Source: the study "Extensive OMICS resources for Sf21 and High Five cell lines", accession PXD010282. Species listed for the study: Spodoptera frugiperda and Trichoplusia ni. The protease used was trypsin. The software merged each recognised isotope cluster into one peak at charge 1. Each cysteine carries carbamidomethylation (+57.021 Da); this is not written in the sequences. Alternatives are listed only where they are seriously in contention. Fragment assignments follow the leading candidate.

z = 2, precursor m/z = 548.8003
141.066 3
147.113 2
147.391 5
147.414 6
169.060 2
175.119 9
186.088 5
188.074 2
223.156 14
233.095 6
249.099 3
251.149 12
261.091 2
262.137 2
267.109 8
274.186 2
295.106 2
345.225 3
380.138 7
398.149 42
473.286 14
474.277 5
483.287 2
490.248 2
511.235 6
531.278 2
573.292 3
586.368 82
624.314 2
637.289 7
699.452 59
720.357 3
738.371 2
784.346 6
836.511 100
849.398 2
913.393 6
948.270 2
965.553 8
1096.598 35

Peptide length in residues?
A total of 9 residues.

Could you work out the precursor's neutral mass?
1095.586 Da, obtained as 2 × (m/z − 1.00728).

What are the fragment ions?
175.119: y1+ +R
274.186: y2+ +V
345.225: y3+ +A
473.286: y4+ +Q
586.368: y5+ +L
699.452: y6+ +I
836.511: y7+ +H
965.553: y8+ +E
261.091: b2+ +ME
398.149: b3+ +H
511.235: b4+ +I
624.314: b5+ +L
474.277: y8-H2O++
380.138: b3-H2O+
233.095: a2+
1096.598: precursor+
223.156: int(HI-CO)
249.099: int(EH-H2O)
251.149: int(HI)
267.109: int(EH)

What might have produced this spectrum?
- MEHILQAVR [99%]

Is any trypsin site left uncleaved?
None were missed.